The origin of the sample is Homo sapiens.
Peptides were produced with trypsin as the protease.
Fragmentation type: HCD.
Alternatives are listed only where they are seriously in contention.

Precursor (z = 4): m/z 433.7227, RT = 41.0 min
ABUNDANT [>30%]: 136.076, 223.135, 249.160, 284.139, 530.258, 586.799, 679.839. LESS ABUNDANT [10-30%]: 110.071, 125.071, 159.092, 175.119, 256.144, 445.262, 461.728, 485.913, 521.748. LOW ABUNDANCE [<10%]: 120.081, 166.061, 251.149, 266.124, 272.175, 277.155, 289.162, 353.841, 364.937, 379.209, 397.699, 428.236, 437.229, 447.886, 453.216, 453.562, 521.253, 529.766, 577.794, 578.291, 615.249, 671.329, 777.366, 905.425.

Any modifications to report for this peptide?
Yes, it carries deamidation on N10.

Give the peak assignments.
y1 +R at 175.119, y3 +NR at 445.262, y3++ at 223.135, y6++ +FSN(deam) at 397.699, y7++ +Q at 461.728, y8++ +H at 530.258, y8+++ at 353.841, y10++ +WI at 679.839, y10+++ at 453.562, y11+++ +P at 485.913, b2 +LY at 277.155, b9++ at 586.799, y3-NH3 at 428.236, y6-NH3 at 777.366, y7-NH3 at 905.425, y7-NH3++ at 453.216, y8-H2O++ at 521.253, y8-NH3++ at 521.748, y10-NH3++ at 671.329, b9-H2O++ at 577.794, a2 at 249.160, int. IH at 251.149, int. PW-CO at 256.144, int. HQ at 266.124, int. PW at 284.139, int. IHQ at 379.209, int. WIH at 437.229, imm. H at 110.071, imm. F at 120.081, imm. Y at 136.076, imm. W at 159.092, b9-H2O++ isotope at 578.291

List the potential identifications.
1. LYPWIHQFSN(deam)NRR 99%

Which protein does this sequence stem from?
Carnosine N-methyltransferase (CARNMT1, Q8N4J0), residues 253 to 265.